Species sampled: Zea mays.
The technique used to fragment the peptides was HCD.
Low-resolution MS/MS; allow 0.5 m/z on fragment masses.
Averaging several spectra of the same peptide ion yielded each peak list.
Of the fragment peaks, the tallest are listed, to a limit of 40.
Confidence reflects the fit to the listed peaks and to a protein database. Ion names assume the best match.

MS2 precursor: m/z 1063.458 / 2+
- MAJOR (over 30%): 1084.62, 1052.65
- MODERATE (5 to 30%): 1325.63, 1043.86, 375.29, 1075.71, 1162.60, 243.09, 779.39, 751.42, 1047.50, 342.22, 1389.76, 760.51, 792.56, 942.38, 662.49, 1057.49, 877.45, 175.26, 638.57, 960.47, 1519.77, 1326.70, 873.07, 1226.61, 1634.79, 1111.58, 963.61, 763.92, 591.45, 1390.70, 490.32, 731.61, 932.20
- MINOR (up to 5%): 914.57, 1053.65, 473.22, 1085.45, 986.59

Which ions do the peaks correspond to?
175.26 is y1 +R; 375.29 is y3 +SL; 490.32 is y4 +D; 591.45 is y5 +T; 662.49 is y6 +A; 877.45 is y8 +SQ; 1111.58 is y10 +SM(+15.99); 1226.61 is y11 +D; 1389.76 is y12 +Y; 763.92 is y13^2+ +H; 792.56 is y14^2+ +G; 963.61 is y17^2+ +VQD; 473.22 is y4-NH3; 1084.62 is b10-H2O; 1390.70 is y12 isotope

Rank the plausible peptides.
AEVQDGHYDSM(+15.99)SQATDSLR (prob. 99%)